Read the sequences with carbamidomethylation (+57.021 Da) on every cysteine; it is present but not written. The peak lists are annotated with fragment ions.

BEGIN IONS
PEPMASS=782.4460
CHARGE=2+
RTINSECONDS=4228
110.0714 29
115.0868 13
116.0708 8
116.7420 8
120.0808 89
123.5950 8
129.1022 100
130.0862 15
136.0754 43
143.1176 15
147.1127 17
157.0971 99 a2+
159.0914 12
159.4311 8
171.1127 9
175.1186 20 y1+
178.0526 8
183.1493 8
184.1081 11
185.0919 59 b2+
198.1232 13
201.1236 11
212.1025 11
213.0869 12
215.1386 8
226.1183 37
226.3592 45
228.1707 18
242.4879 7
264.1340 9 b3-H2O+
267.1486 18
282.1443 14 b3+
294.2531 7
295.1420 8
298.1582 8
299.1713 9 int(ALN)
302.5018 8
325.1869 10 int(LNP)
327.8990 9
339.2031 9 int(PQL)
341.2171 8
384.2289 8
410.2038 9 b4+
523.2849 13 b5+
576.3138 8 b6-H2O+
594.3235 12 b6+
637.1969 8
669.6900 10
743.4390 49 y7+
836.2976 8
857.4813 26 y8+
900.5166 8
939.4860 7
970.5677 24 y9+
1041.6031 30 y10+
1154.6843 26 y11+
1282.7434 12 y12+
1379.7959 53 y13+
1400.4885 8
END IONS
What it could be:
- SPPQLALNPSALLSR [0.99]
Calculated mass: 1562.8780 Da
Mass error: -0.4 ppm
Source protein: Fetuin-B (FETUB, Q9UGM5)
Taxon: Homo sapiens
Observed mass: 1562.877 Da

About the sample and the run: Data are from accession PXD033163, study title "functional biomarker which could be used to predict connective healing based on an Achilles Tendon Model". The origin of the sample is Homo sapiens. Recorded for this sample: material: Achilles tendon biopsy; clinical group: acute Achilles tendon rupture; method: C18 nanoLC, Q Exactive HF, data-dependent HCD. Enzyme used for proteolysis: trypsin. Tandem mass spectra were obtained by HCD.